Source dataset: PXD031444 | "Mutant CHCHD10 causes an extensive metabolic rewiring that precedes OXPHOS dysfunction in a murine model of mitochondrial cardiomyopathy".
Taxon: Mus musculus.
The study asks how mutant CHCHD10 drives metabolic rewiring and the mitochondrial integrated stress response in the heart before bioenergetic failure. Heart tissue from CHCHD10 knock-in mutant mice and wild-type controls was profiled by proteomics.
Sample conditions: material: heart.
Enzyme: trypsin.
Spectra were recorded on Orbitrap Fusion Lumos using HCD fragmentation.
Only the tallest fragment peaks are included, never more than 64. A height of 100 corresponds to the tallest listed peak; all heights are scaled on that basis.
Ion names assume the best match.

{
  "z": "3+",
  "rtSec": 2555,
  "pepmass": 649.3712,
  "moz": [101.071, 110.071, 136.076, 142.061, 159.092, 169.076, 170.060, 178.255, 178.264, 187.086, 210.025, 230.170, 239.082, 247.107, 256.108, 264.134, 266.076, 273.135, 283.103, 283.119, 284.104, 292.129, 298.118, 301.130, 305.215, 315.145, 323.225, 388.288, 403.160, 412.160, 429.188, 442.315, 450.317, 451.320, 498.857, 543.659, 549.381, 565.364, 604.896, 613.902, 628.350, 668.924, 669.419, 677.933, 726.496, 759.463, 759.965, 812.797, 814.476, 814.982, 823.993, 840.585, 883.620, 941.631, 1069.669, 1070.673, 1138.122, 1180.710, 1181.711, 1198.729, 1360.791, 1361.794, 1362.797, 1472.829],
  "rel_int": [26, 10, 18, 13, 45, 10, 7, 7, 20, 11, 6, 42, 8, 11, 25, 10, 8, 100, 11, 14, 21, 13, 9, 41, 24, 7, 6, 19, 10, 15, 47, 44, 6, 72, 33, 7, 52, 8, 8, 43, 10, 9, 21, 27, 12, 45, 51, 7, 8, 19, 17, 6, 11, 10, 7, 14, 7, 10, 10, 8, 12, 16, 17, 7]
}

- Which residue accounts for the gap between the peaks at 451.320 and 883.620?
  Here the gap is 432.300, a match for lysine (K) with a TMTpro tag with its residue mass of 432.302.

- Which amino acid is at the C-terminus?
  That is lysine (K).

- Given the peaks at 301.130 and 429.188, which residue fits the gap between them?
  Peak-to-peak difference 128.058; matches glutamine (Q), residue mass 128.059.

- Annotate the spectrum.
  immonium Q 101.07
immonium Y 136.08
immonium W 159.09
internal QY-CO 264.13
a2 273.14
b2-H2O 283.12
b2-NH3 284.10
internal QY 292.13
b2 301.13
whole tag 305.22
internal WQ 315.15
b3-NH3 412.16
b3 429.19
y2++ 442.32
y1 451.32
y3++ 498.86
y4++ 549.38
y5-H2O++ 604.90
y5++ 613.90
y6-H2O++ 668.92
y6-NH3++ 669.42
y6++ 677.93
y7++ 759.46
y7++ 13C 759.97
y8-NH3++ 814.98
y2 883.62

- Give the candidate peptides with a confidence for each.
  1) NWQYQETIK[TMTpro]K[TMTpro] 99%